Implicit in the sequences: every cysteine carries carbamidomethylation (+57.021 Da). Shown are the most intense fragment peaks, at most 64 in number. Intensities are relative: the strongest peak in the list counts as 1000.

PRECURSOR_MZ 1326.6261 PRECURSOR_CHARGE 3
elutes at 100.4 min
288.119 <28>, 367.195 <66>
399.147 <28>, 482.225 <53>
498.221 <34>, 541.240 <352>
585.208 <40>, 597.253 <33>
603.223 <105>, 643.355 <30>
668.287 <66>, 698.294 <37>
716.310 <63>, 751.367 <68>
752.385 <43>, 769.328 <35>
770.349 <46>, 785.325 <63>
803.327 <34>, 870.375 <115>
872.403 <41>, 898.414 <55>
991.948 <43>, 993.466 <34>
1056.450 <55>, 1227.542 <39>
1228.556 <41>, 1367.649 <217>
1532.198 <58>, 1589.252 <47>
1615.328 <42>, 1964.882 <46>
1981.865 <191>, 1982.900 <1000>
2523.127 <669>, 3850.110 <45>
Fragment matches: 1982.90 [y19+], 2523.13 [y24+], 541.24 [internal PAAWD], 1367.65 [b27-H2O++], 870.38 [y8+], 603.22 [b6+], 367.20 [y3+], 668.29 [y6+], 785.33 [b8-H2O+], 716.31 [b7+], 898.41 [b9-H2O+], 1056.45 [y9+], 482.23 [y4+], 1964.88 [y19-H2O+], 991.95 [y19++], 585.21 [b6-H2O+], 698.29 [b7-H2O+], 769.33 [y7+], 803.33 [b8+], 597.25 [y5+], 399.15 [b4-H2O+], 288.12 [a3+]
Peptide matches:
- DAETGELSLSELPIPAAWDPKNESGGSGLWTTADDYGK [90%]
Mods: none; Matched intensity: 81%; Bond coverage: 12 of 37; Protein match: Beta-lactamase-related domain-containing protein (SMACR_05655, A0A8S8ZLG5); Residues: 258-295; Species: Sordaria macrospora; Residues the ladder does not order: D1-E6, L9-I14, P15-D19, P20-L29, Y36-K38

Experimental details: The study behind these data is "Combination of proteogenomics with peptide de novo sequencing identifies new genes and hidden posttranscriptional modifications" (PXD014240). The sample was taken from Sordaria macrospora. Experimental condition: strain: R19027 (wild type); genotype: wild type; genome: PRJNA391581; material: mycelium; time: 7 days; medium: BMM liquid medium; method: trypsin digestion, pH 8. The protease here was trypsin.